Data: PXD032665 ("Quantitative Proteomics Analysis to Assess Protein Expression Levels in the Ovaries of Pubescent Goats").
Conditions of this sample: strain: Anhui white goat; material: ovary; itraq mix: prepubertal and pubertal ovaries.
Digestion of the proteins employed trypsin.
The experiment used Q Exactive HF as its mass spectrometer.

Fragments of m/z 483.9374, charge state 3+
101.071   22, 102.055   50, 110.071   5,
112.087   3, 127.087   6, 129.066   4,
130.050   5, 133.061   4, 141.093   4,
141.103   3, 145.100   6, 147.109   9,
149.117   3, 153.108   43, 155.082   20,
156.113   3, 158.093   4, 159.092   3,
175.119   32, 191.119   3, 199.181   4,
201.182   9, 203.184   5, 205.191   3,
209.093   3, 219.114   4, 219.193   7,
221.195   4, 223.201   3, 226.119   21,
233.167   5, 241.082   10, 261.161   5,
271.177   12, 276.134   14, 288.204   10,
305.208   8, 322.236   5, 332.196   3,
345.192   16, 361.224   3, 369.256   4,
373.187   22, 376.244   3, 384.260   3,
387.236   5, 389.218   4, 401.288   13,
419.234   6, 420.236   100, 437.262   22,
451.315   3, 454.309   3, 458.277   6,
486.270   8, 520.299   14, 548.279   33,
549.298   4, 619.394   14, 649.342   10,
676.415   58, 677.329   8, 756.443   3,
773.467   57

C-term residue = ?
Arginine, symbol R.

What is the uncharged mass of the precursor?
It comes to 1448.790 Da, via (m/z − 1.00728) × 3.

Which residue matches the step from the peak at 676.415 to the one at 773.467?
A residue mass of 97.053, that of proline (P), matches the observed gap of 97.052.

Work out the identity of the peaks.
101.071,imm(Q)
102.055,imm(E)
112.087,imm(R-NH3)
127.087,int. PG-CO
129.066,int. GA
155.082,int. PG
158.093,y1-NH3
175.119,y1
191.119,int. AF-CO
219.114,int. AF
226.119,int. PGA
233.167,int. FI-CO
261.161,int. FI
271.177,y2-NH3
276.134,int. GAF
288.204,y2
332.196,int. AFI
373.187,int. PGAF
384.260,y3-NH3
387.236,y7++
389.218,int. GAFI
401.288,y3
420.236,b1
486.270,int. PGAFI
520.299,a2
619.394,y5
649.342,a3
676.415,y6
756.443,y7-NH3
773.467,y7

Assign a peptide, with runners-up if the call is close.
(+304.21)-DQEPGAFIIR
Probability correct: 99%

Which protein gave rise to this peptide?
Tensin 1 (TNS1, A0A452EMM8), residues 1474 to 1483 (other genes whose proteins hold it: 6).

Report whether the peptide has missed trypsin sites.
No, none.

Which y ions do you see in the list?
y1, y2, y3, y5, y6 and y7.